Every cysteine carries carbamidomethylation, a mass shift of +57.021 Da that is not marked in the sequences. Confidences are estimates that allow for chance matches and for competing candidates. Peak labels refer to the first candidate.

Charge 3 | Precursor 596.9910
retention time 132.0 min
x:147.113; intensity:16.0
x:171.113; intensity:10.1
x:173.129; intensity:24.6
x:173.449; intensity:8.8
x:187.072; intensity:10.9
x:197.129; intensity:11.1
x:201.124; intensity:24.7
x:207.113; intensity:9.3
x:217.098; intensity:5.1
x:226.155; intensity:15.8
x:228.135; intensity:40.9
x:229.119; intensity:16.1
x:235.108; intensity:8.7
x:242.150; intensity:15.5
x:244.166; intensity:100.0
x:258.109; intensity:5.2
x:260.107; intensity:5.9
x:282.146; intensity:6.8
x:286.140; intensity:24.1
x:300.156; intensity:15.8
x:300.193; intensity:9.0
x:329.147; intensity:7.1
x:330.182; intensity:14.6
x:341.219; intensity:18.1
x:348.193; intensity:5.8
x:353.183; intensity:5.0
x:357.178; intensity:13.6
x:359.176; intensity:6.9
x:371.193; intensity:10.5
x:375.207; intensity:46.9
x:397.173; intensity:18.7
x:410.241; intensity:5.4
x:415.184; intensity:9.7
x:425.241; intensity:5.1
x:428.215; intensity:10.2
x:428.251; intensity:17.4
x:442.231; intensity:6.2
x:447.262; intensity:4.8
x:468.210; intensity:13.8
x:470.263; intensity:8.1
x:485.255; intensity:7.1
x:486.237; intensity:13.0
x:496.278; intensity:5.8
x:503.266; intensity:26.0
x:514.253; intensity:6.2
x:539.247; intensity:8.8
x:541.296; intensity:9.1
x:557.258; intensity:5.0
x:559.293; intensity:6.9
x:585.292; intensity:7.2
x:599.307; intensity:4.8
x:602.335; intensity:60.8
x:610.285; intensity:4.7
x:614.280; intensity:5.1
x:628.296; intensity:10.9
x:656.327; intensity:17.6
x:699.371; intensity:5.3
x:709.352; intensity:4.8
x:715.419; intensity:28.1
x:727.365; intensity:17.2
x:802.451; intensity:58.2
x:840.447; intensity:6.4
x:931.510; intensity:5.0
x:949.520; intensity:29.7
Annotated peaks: {"y1 +K": 147.113, "y2 +P": 244.166, "y3 +M": 375.207, "y4 +Q": 503.266, "y5 +V": 602.335, "y6 +I": 715.419, "y7 +S": 802.451, "y8 +F": 949.520, "b3 +AAV": 242.150, "b4 +E": 371.193, "b5 +G": 428.215, "b6 +L": 541.296, "b7 +D": 656.327, "b8 +A": 727.365, "b9 +L": 840.447, "y2-H2O": 226.155, "y4-H2O": 485.255, "y4-NH3": 486.237, "y8-H2O": 931.510, "b4-H2O": 353.183, "b8-H2O": 709.352, "a8": 699.371, "int(AV)": 171.113, "int(SI-CO)": 173.129, "int(EG)": 187.072, "int(SI)": 201.124, "int(FS-CO)": 207.113, "int(FS-H2O)": 217.098, "int(VQ)": 228.135, "int(VE)": 229.119, "int(FS)": 235.108, "int(QM)": 260.107, "int(AVE-H2O)": 282.146, "int(VEG)": 286.140, "int(AVE)": 300.156, "int(SIV)": 300.193, "int(LFS-H2O)": 330.182, "int(IVQ)": 341.219, "int(LFS)": 348.193, "int(AVEG)": 357.178, "int(VQM)": 359.176, "int(EGLD)": 415.184, "int(SIVQ)": 428.251, "int(FSIV)": 447.262}
Interpretation: AAVEGLDALFSIVQMPK
P(correct): 99%
PTMs: none
Chemical formula: C81H133N19O24S
Precursor mass error: +1.1 ppm
Explained intensity: 84%
Backbone bonds with an ion: 14 of 16
Order not fixed by the main ion series: A1-V3

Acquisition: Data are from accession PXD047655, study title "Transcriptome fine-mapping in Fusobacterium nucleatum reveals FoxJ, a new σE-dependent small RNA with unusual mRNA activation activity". The sample was sourced from Fusobacterium nucleatum subsp. nucleatum ATCC 23726. The sample: strain: ATCC 23726; material: cells; genome: NZ_CP028109.1. Protease used: trypsin. MS/MS on Orbitrap Fusion, fragmentation by HCD.